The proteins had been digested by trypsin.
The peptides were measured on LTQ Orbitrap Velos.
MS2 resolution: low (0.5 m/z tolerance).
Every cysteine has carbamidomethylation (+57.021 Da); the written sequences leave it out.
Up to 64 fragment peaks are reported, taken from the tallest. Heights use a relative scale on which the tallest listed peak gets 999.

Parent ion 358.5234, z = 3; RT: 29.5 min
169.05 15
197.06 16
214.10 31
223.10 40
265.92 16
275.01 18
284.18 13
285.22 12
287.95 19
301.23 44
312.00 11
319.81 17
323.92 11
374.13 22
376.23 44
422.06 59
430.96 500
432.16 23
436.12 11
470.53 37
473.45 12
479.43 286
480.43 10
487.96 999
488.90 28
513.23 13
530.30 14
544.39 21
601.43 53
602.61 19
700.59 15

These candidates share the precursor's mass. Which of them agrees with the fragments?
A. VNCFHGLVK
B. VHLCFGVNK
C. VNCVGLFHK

VNCVGLFHK, candidate C. The b and y ions that match come to 5 for A, 1 for B and 11 for C.

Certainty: 0.99
Identified fragments: 214.10 -> b2 | 301.23 -> y5²⁺ | 374.13 -> b3 | 430.96 -> y7²⁺ | 479.43 -> y8-NH3²⁺ | 487.96 -> y8²⁺ | 544.39 -> y4 | 601.43 -> y5 | 602.61 -> y5+i